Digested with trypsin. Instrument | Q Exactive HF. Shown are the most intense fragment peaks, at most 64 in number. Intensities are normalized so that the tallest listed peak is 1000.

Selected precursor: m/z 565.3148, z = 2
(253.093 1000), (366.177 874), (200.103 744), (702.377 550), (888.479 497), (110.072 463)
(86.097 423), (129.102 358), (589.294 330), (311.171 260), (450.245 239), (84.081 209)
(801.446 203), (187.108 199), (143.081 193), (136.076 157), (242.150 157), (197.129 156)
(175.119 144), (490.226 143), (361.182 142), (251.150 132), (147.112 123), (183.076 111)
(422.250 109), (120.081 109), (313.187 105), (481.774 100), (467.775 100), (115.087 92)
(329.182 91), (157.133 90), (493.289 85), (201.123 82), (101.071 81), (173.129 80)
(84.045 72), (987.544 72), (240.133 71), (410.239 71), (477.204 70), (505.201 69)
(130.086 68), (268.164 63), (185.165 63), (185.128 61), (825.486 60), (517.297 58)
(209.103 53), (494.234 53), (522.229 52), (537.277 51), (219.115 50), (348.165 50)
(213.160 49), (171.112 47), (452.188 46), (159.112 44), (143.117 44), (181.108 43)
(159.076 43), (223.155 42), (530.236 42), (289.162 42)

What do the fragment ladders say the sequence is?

The precursor m/z of 565.3148 at charge 2+ translates to a neutral mass of 1128.615 Da.

The y series is read from the C-terminus and starts from water plus a proton (19.018):
y1 175.119: +156.101 = R
y? 361.182: +186.063 = a gap that fits W, or A + D, or E + G (order open)
y? 490.226: +129.044 = E
y? 589.294: +99.068 = V
y? 702.377: +113.083 = L/I
y? 801.446: +99.069 = V
y? 888.479: +87.033 = S
y? 987.544: +99.065 = V
From the last y ion to the whole peptide (MH+): 142.08 = tentatively A + A

b ladder, starting at 1.007 for a proton, read from the N-terminus:
b2 143.081: +142.074 = tentatively A + A
b3 242.150: +99.069 = V
b4 329.182: +87.032 = S

These steps get as far as {142.074}VSVLVE{186.063}R, leaving the gaps open. L = Leu or Ile.

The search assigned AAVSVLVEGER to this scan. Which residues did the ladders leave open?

Gap 142.074 -> AA (142.074)
Gap 186.063 -> GE (186.064)
Whole peptide: calculated 1128.614 Da, measured 1128.615.

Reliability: 99%
Fragment ions:
| m/z | ion |
|---|---|
| 84.045 | imm. E-H2O |
| 86.097 | imm. L/I |
| 115.087 | a2+ |
| 143.081 | b2+ |
| 175.119 | y1+ |
| 242.150 | b3+ |
| 311.171 | b4-H2O+ |
| 329.182 | b4+ |
| 361.182 | y3+ |
| 410.239 | b5-H2O+ |
| 490.226 | y4+ |
| 589.294 | y5+ |
| 702.377 | y6+ |
| 801.446 | y7+ |
| 888.479 | y8+ |
| 987.544 | y9+ |